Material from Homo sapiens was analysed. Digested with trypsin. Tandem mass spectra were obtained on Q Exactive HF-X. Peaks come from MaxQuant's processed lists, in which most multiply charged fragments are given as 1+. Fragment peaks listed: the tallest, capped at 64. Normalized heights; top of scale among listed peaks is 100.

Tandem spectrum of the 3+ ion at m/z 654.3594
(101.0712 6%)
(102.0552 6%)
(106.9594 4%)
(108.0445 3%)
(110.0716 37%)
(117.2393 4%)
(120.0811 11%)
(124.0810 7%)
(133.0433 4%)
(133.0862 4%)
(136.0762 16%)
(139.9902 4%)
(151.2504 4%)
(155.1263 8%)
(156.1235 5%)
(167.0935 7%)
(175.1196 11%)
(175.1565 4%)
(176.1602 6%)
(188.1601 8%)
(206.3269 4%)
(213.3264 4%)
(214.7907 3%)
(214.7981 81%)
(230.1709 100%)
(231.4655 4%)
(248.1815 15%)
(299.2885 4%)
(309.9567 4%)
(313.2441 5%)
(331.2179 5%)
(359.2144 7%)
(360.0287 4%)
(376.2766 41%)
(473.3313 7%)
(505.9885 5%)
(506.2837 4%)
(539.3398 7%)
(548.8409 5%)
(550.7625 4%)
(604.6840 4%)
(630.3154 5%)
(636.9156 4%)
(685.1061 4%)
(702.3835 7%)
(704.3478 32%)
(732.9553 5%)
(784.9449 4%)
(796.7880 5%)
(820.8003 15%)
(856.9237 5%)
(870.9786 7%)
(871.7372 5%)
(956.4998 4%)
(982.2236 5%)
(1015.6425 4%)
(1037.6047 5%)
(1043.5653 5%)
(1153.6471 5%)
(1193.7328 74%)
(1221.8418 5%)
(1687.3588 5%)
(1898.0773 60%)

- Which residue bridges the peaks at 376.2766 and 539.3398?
  The two peaks differ by 163.0632; this matches tyrosine (Y), residue mass 163.0633.

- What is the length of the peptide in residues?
  Number of residues: 10.

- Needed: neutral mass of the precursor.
  A neutral mass of 1960.056 Da follows from (m/z − 1.00728) × 3.

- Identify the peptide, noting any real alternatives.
  (tmt)-EM(ox)FDPAEK(tmt)YK(tmt)
Reliability: 95%
Other possibilities: none

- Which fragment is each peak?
  102.0552: E immonium, 120.0811: F immonium, 136.0762: Y immonium, 230.1709: whole tag, 331.2179: a(1), 359.2144: b(1), 376.2766: y(1), 539.3398: y(2), 548.8409: y(5)(2+), 704.3478: b(4)-CH4SO, 1193.7328: y(6)

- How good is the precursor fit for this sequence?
  That is an error of -1.1 ppm, since the calculated m/z is 654.3601.